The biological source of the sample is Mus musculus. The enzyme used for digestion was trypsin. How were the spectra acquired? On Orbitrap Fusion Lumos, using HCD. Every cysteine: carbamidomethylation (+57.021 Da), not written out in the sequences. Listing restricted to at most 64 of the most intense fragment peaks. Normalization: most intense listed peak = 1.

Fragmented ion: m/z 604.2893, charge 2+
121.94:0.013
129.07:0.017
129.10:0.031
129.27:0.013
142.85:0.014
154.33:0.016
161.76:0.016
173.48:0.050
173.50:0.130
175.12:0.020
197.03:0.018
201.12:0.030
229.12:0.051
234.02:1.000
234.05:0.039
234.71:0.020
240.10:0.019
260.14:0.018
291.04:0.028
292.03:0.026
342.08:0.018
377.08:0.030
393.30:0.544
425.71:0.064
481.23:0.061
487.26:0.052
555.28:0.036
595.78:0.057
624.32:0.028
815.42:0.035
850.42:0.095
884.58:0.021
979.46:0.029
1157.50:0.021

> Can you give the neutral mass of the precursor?
Using (m/z − 1.00728) × 2, the mass is 1206.564 Da.

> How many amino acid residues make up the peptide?
Its length is 11 residues.

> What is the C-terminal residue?
R, that is, arginine.

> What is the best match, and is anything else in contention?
{"VEEPEHGASPR": "99%"}

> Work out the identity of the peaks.
- y1, 175.12
- a2, 201.12
- b2, 229.12
- y8++, 425.71
- y9-H2O++, 481.23
- y5, 487.26
- prec-NH3++, 595.78
- y6, 624.32
- y8, 850.42
- y9, 979.46

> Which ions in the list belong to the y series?
y1, y5, y6, y8 and y9.